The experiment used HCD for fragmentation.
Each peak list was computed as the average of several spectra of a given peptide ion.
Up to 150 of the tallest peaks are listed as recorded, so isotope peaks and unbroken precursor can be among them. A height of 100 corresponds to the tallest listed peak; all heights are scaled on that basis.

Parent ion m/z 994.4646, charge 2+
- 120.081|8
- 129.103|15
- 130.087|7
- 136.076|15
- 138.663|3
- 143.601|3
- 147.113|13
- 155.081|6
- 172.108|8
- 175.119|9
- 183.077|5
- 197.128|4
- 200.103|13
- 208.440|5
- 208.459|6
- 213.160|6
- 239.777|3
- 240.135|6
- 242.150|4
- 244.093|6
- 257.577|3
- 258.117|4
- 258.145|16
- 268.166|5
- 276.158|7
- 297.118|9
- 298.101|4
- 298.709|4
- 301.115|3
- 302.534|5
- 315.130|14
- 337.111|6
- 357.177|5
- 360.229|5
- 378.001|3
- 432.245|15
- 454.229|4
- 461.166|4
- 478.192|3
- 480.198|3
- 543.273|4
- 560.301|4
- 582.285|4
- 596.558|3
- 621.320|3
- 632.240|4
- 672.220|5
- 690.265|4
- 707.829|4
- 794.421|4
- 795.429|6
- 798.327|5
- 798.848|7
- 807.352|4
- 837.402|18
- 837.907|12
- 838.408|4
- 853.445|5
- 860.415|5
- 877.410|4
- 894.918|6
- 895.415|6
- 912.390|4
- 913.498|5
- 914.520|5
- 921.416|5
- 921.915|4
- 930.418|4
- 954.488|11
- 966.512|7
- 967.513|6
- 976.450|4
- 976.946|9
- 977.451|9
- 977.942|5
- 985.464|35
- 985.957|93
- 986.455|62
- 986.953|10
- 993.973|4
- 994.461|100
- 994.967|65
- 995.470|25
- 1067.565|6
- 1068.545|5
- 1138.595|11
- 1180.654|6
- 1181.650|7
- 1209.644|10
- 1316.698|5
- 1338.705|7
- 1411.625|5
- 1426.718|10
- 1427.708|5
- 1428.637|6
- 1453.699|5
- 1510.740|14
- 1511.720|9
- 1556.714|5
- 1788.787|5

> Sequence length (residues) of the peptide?
Number of residues: 19.

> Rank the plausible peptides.
QADYGDEAALTSALQGVEK with a sodium ion in place of a proton (+21.982 Da) (unlocalised)
Match confidence: 0.99

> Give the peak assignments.
y1-H2O	129.103
y1-NH3	130.087
immonium Y	136.076
y1	147.113
a2	172.108
b2-NH3	183.077
b2	200.103
internal LQ	242.150
b3-H2O	297.118
b3-NH3	298.101
b3	315.130
y4	454.229
b4-NH3	461.166
b4	478.192
y5	582.285
b6-H2O	632.240
y16(2+)	837.402
y16(2+) iso1	837.907
y16(2+) iso2	838.408
y8	853.445
y17(2+)	894.918
y17(2+) iso1	895.415
y18-H2O(2+)	921.416
y18-H2O(2+) iso1	921.915
y18(2+)	930.418
y9	954.488
parent-H2O(2+)	985.464
parent-NH3(2+)	985.957
parent-NH3(2+) iso1	986.455
parent-NH3(2+) iso2	986.953
parent(2+)	994.461
parent(2+) iso1	994.967
parent(2+) iso2	995.470
y10	1067.565
y11	1138.595
y12	1209.644
y13	1338.705
y14	1453.699
y15	1510.740
y15 iso1	1511.720